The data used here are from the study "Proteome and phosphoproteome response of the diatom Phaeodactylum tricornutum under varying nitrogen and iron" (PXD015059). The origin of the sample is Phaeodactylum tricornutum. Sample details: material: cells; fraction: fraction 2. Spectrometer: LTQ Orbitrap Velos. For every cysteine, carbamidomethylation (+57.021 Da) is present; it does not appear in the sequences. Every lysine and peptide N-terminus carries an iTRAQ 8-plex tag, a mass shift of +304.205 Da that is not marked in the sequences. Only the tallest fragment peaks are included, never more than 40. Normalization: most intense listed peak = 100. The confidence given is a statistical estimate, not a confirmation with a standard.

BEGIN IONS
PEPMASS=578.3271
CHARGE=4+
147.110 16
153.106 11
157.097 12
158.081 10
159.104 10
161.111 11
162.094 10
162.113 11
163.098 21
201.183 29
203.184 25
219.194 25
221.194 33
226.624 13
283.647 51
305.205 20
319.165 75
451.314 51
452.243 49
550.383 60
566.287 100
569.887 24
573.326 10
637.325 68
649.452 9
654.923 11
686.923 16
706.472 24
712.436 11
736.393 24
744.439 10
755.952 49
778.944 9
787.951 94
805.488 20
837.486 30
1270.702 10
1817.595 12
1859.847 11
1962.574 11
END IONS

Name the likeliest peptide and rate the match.
M(ox)NAVSDSM(ox)KGVVK
Estimated confidence: confident
Runners-up: none

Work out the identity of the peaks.
566.287	b2
787.951	y9^2
637.325	b3
550.383	y2
451.314	y1
755.952	y9-64^2
452.243	b1
837.486	y10^2
569.887	y5^2
706.472	y4
736.393	b4
805.488	y10-64^2
686.923	y7^2
157.097	int. GV
654.923	y7-64^2
712.436	y8-64^2
573.326	b3-64
744.439	y8^2
778.944	y9-18^2
649.452	y3

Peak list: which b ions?
b1, b2, b3 and b4.

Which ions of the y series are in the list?
y1, y2, y3, y4, y5, y7, y8, y9 and y10.

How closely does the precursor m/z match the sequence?
By calculation the m/z is 578.3286, which means an error of -2.5 ppm.